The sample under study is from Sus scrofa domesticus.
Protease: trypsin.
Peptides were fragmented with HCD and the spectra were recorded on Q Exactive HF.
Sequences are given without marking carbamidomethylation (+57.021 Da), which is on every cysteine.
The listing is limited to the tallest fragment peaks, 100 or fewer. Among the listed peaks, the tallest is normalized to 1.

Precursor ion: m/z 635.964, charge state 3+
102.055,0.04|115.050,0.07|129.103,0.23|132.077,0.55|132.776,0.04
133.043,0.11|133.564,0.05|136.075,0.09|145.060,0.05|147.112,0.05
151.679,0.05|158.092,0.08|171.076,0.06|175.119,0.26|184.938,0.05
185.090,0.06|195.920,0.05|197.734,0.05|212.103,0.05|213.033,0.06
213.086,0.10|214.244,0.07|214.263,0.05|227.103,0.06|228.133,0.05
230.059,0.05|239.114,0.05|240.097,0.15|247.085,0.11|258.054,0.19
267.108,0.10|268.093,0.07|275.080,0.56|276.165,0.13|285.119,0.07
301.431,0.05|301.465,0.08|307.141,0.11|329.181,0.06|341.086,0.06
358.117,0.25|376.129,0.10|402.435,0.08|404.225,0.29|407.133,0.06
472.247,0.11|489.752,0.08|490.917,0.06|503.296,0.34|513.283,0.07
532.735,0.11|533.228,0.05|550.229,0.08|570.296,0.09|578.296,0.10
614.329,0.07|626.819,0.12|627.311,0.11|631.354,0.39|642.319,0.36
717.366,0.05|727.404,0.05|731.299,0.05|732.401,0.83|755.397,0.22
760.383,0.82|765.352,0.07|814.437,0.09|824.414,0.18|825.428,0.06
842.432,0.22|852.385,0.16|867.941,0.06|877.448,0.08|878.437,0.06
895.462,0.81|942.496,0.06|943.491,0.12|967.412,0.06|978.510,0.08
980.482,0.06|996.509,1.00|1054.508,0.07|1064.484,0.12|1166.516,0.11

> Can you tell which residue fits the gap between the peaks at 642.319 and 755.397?
With a residue mass of 113.084, leucine or isoleucine (L/I) matches the gap of 113.078.

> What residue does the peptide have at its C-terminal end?
K, that is, lysine.

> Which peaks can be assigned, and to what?
y1 147.112; y2 307.141; y4 550.229; y6 765.352; y7 852.385; y8 967.412; y9 2+ 532.735; b2 228.133; b5 642.319; b6 755.397; b7 842.432; b9 1054.508; y1-H2O 129.103; y4-NH3 2+ 267.108; b7-H2O 824.414; a6 727.404; a7 814.437; imm E 102.055; imm C(cam) 133.043

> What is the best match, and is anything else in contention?
NLREEISPDSSKNECK [probable, 90%]

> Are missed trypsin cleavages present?
After R3 and K12; 2 in total.